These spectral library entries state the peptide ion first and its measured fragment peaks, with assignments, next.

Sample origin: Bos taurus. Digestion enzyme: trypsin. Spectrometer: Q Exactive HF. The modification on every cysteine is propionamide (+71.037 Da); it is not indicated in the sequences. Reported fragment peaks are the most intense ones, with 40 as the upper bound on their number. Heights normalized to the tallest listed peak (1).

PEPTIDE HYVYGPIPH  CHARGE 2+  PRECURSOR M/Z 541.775
82.512 = 0.033 | 84.081 = 0.047 | 86.097 = 0.088 (imm(L/I)) | 107.178 = 0.029
110.071 = 0.648 (imm(H)) | 129.102 = 0.047 | 138.066 = 0.079 (y1-H2O) | 143.118 = 0.036
148.398 = 0.038 | 156.077 = 0.371 (y1) | 185.165 = 0.067 | 187.144 = 0.065
212.941 = 0.035 | 212.976 = 0.076 | 235.119 = 0.582 (y2-H2O) | 244.168 = 0.038
253.129 = 1.000 (y2) | 273.134 = 0.289 (a2) | 277.680 = 0.035 | 301.129 = 0.444 (b2)
303.566 = 0.063 | 366.565 = 0.041 | 382.185 = 0.204 (b3-H2O) | 400.197 = 0.151 (b3)
403.231 = 0.047 | 457.245 = 0.090 | 523.241 = 0.042 | 563.259 = 0.050 (b4)
620.284 = 0.171 (b5) | 669.151 = 0.042 | 683.350 = 0.084 (y6) | 782.411 = 0.103 (y7)
802.419 = 0.141 (a7) | 830.412 = 0.133 (b7) | 945.481 = 0.065 (y8)
How sure: confident

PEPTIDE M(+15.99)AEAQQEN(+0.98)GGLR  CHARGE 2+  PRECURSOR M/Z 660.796
132.121 = 0.161 | 175.119 = 0.265 (y1) | 191.084 = 0.425 (a2) | 219.079 = 0.652 (b2)
262.151 = 1.000 | 348.123 = 0.484 (b3) | 402.246 = 0.312 (y4) | 517.270 = 0.227 (y5)
521.475 = 0.196 | 579.002 = 0.213 | 596.316 = 0.239 | 596.416 = 0.200
646.319 = 0.352 (y6) | 774.374 = 0.297 (y7) | 902.438 = 0.237 (y8) | 973.460 = 0.505 (y9)
1102.515 = 0.231 (y10) | 1225.409 = 0.197
How sure: confident